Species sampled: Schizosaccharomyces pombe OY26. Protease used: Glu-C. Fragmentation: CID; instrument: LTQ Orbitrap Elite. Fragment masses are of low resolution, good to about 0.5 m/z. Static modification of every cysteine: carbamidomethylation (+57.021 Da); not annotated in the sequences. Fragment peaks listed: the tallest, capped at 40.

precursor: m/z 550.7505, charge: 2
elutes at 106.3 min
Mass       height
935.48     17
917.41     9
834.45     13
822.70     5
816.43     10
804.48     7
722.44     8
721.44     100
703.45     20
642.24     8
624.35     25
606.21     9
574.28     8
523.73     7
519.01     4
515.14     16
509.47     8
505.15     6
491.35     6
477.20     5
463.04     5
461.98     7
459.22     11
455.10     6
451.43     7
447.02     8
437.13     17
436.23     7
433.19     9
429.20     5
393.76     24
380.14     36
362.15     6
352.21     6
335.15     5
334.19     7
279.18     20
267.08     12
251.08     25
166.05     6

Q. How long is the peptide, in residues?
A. Residue count: 9.

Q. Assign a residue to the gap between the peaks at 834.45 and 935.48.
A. Gap: 101.03 | Match: threonine (T) | Residue mass: 101.05

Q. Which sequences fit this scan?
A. DYTPPPYTF (99%)

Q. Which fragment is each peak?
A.
166.05,y1
267.08,y2
624.35,y5
721.44,y6
279.18,b2
380.14,b3
477.20,b4
574.28,b5
834.45,b7
935.48,b8
703.45,y6-H2O
804.48,y7-H2O
362.15,b3-H2O
459.22,b4-H2O
816.43,b7-H2O
917.41,b8-H2O
251.08,a2
352.21,a3
722.44,y6 isotope

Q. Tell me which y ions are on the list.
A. y1, y2, y5 and y6.

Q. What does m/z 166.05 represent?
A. The peak at m/z 166.05 is the ion y1, which here means the last residue (F), charge 1+.